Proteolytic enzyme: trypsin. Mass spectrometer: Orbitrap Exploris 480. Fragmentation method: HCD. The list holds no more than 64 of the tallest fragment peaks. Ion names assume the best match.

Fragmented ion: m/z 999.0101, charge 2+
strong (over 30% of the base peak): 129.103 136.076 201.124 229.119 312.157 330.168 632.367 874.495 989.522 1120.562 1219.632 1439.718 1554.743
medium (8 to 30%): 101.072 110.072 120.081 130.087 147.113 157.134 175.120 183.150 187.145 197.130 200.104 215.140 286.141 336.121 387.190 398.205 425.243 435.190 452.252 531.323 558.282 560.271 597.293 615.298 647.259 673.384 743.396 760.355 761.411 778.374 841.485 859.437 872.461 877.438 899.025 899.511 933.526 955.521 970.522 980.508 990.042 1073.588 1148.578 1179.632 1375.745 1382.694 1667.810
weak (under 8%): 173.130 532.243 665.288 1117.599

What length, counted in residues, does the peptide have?
18 amino acid residues.

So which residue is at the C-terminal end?
Lysine, i.e. K.

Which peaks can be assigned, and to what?
147.113 [y_1 +K], 531.323 [y_5], 632.367 [y_6 +T], 761.411 [y_7 +E], 874.495 [y_8 +I], 989.522 [y_9 +D], 1120.562 [y_10 +M], 1219.632 [y_11 +V], 1382.694 [y_12 +Y], 1439.718 [y_13 +G], 1554.743 [y_14 +D], 229.119 [b_2 +DI], 330.168 [b_3 +T], 558.282 [b_5 +ID], 615.298 [b_6 +G], 778.374 [b_7 +Y], 877.438 [b_8 +V], 129.103 [y_1-18], 130.087 [y_1-17], 743.396 [y_7-18], 312.157 [b_3-18], 425.243 [b_4-18], 597.293 [b_6-18], 760.355 [b_7-18], 201.124 [a_2], 187.145 [internal-IT-28], 197.130 [internal-IT-18], 215.140 [internal-IT], 286.141 [internal-IDG], 336.121 [internal-DGY], 387.190 [internal-TIDG], 435.190 [internal-DGYV], 136.076 [imm Y]

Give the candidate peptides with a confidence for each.
DITIDGYVMDIETGDLVK
Chance of being right: 0.90

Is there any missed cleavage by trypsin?
There are none.

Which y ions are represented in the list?
y1, y5, y6, y7, y8, y9, y10, y11, y12, y13 and y14.

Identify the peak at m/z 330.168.
m/z 330.168 corresponds to b_3, i.e. the first 3 residues (DIT), charge 1+.

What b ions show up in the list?
b2, b3, b5, b6, b7 and b8.